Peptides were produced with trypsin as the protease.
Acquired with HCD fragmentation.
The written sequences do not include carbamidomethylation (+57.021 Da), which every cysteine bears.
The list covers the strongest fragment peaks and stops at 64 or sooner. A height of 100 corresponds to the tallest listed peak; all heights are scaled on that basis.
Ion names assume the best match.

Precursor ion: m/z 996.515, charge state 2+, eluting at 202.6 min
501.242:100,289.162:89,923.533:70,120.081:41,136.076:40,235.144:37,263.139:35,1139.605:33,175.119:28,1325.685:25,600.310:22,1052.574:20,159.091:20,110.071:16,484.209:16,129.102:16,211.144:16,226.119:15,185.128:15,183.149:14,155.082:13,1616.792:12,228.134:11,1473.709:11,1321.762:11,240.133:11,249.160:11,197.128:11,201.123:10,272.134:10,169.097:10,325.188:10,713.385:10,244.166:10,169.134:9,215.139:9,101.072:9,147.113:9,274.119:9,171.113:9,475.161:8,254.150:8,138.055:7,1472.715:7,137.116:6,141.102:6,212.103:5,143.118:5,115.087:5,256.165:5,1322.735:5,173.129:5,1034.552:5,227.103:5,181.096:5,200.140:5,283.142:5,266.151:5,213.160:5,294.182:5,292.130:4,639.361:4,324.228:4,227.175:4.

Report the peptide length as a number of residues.
Peptide length = 17 residues.

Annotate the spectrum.
- y1, 175.119
- y2, 289.162
- y4, 501.242
- y5, 600.310
- y8, 923.533
- y9, 1052.574
- y10, 1139.605
- y11, 1325.685
- b2, 263.139
- y2-NH3, 272.134
- a2, 235.144
- int IG-CO, 143.118
- int VP-CO, 169.134
- int IG, 171.113
- int PL-CO, 183.149
- int VP, 197.128
- int PL, 211.144
- int LV, 213.160
- int Q[Deamidated]P, 227.103
- int LL, 227.175
- int WS, 274.119
- int GSF, 292.130
- int PLL, 324.228
- Imm-F, 120.081
- Imm-Y, 136.076
- Imm-W, 159.091

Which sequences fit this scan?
{"VYIGSFWSQ[Deamidated]PLLVPDNR": "secure, 99%"}

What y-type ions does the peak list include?
y1, y2, y4, y5, y8, y9, y10 and y11.